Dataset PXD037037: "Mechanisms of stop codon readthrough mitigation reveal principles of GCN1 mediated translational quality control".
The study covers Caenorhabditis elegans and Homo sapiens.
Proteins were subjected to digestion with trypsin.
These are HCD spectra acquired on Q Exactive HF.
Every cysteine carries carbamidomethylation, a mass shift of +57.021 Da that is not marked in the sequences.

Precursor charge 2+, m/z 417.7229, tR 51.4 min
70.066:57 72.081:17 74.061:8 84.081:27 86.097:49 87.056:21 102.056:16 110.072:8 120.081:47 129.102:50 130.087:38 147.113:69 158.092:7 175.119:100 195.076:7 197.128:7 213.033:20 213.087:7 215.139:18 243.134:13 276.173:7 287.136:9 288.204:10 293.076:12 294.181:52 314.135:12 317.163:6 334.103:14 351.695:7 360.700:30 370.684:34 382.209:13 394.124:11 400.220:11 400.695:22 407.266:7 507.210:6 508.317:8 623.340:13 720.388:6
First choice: NPDTIFK, probability 99%
Mods: none
Calculated monoisotopic mass: 833.4283 Da
Mass error: +3.5 ppm
Intensity explained: 62%
Bond coverage: 6 of 6
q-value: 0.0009
Source protein: CUB-like domain-containing protein (C29F3.7, O17616)
Protein positions: 394-400
Species: Caenorhabditis elegans
Order taken from the database: none
Peak annotations: y1 (147.113), y2 (294.181), y3 (407.266), y4 (508.317), y5 (623.340), y6 (720.388), y6^2+ (360.700), y1-18 (129.102), y1-17 (130.087), y2-18 (276.173), y6-18^2+ (351.695), b2-17 (195.076), a1 (87.056), int TI-18 (197.128), int PD (213.087), int TI (215.139), int PDT (314.135), imm P (70.066), imm T (74.061), imm K-17 (84.081), imm L/I (86.097), imm F (120.081)